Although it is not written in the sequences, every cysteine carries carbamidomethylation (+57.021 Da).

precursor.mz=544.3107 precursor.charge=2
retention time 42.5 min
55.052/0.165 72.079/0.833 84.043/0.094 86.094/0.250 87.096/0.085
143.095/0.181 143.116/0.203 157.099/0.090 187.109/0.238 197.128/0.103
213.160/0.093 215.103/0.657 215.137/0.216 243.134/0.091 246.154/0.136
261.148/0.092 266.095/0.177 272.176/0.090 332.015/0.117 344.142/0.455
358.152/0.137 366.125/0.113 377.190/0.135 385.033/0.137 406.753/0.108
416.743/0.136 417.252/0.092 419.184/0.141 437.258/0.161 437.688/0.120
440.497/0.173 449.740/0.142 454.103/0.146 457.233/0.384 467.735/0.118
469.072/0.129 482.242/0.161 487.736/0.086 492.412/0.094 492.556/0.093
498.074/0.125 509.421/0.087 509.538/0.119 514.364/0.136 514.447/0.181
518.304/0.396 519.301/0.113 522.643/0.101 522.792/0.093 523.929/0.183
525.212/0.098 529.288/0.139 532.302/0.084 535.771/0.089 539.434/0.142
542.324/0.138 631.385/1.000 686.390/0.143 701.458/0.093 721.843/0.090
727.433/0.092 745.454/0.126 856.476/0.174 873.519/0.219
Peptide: VDELLTK[Carbamyl]AR - 90%
Molecular formula: C46H82N14O16
Precursor mass error: +3.2 ppm
Explained intensity: 49%
Stretches of unproven order: V1-D2, A8-R9
Fragment ions: y(2) = 246.154 | y(3) = 417.252 | y(4) = 518.304 | y(5) = 631.385 | y(7) = 873.519 | y(7)++ = 437.258 | b(2) = 215.103 | b(3) = 344.142 | b(4) = 457.233 | y(6)-NH3 = 727.433 | y(7)-NH3 = 856.476 | a(2) = 187.109 | LT-H2O internal = 197.128 | LT internal = 215.137 | EL internal = 243.134 | imm. V = 72.079 | imm. E-H2O = 84.043 | imm. L/I = 86.094

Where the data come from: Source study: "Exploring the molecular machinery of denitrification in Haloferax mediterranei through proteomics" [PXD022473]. The specimen is from Haloferax mediterranei ATCC 33500. Conditions of this sample: strain: R-4 (ATCC 33500); material: membrane fraction (detergent micelles); genotype: wild type; treatment: anaerobic with 50 mM nitrate (denitrifying); time: 6 days anaerobic incubation; medium: 20% salt water with 0.5% yeast extract; extract: Triton X-100 solubilised membrane proteins; method: reversed-phase peptide LC, positive ESI QTOF, Auto MS/MS. Digestion protease: trypsin. Peptides were fragmented with CID.